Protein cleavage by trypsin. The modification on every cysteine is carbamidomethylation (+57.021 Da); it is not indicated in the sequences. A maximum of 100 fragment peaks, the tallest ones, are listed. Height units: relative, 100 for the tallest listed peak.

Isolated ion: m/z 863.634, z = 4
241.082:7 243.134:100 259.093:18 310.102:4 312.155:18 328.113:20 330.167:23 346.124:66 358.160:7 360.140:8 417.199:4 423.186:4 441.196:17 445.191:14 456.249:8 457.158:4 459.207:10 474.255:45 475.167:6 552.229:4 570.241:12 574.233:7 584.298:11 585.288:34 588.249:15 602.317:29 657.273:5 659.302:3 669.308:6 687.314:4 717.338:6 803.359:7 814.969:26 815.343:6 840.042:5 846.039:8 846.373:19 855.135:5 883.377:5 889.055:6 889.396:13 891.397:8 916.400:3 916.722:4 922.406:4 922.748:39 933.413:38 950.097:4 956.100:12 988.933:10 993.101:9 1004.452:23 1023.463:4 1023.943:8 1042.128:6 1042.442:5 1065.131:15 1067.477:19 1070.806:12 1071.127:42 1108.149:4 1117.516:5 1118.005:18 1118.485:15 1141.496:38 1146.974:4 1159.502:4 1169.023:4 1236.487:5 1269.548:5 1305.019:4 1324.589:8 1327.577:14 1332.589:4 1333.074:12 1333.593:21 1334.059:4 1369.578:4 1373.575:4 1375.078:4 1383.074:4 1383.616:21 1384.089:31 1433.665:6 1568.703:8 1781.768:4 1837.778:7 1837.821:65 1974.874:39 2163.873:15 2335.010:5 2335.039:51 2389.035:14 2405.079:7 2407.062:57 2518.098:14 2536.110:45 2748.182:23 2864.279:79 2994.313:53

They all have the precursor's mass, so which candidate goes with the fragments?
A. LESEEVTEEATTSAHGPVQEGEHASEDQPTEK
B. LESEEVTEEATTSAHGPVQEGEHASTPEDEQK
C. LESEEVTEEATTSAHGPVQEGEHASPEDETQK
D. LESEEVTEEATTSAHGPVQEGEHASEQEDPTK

A; LESEEVTEEATTSAHGPVQEGEHASEDQPTEK. Matched fragment ions of the b and y series: 21 for A, 18 for B, 18 for C and 19 for D.

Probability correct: 99%
Assignments:
243.134	b2
2864.279	y27
346.124	internal-ESE
1837.821	y17
2335.039	y22
474.255	y4
1974.874	y18
1141.496	y10
933.413	y8
585.288	y5-NH3
602.317	y5
1004.452	y9
330.167	b3
2748.182	y26-NH3
328.113	internal-ESE-H2O
846.373	y7
312.155	b3-H2O
259.093	internal-EE
441.196	b4-H2O
588.249	b5
445.191	internal-SEEV
2518.098	y24-NH3
2389.035	y23-NH3
1327.577	y12
570.241	b5-H2O
584.298	y5-H2O
459.207	b4
360.140	internal-TEE
456.249	y4-H2O
358.160	internal-EEV
241.082	internal-EE-H2O
669.308	b6-H2O
475.167	internal-ESEE
717.338	y6
1117.516	y21^2
1023.463	y19^2
687.314	b6
1159.502	y22-NH3^2
922.406	y26^3
1332.589	y25^2
916.400	y8-NH3